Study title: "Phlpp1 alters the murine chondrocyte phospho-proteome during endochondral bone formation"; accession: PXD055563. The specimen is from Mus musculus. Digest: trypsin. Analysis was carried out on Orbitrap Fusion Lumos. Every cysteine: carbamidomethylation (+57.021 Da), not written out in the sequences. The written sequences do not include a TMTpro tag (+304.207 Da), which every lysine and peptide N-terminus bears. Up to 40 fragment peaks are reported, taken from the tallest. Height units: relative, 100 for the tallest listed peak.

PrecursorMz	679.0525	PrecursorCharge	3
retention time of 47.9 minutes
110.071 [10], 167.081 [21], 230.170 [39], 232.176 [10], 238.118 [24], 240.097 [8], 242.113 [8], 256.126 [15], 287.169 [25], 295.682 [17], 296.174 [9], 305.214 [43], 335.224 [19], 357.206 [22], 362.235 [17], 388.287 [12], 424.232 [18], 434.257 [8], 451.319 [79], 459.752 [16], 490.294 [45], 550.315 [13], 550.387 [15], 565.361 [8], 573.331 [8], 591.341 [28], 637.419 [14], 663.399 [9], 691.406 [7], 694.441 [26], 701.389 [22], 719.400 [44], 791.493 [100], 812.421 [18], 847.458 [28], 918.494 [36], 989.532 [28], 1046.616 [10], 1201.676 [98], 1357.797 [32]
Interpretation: GQTQQAAPSAPGSVK
Probability correct: 0.99
PTMs: only the fixed ones
Mass error: +0.1 ppm
Share of listed intensity explained: 55%
Backbone bonds with an ion: 12 of 14
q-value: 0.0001
Order taken from the database: P8-A10
Fragment matches:
110.071 [10] "unknown", 167.081 [21] "unknown", 230.170 [39] "unknown", 232.176 [10] "unknown", 238.118 [24] "unknown", 240.097 [8] "unknown", 242.113 [8] "int(PGS)", 256.126 [15] "unknown", 287.169 [25] "unknown", 295.682 [17] "unknown", 296.174 [9] "unknown", 305.214 [43] "tag ion", 335.224 [19] "unknown", 357.206 [22] "unknown", 362.235 [17] "b1", 388.287 [12] "unknown", 424.232 [18] "unknown", 434.257 [8] "unknown", 451.319 [79] "y1", 459.752 [16] "unknown", 490.294 [45] "b2", 550.315 [13] "unknown", 550.387 [15] "y2", 565.361 [8] "unknown", 573.331 [8] "b3-18", 591.341 [28] "b3", 637.419 [14] "y3", 663.399 [9] "unknown", 691.406 [7] "a4", 694.441 [26] "y4", 701.389 [22] "b4-18", 719.400 [44] "b4", 791.493 [100] "y5", 812.421 [18] "unknown", 847.458 [28] "b5", 918.494 [36] "b6", 989.532 [28] "b7", 1046.616 [10] "y8", 1201.676 [98] "unknown", 1357.797 [32] "unknown"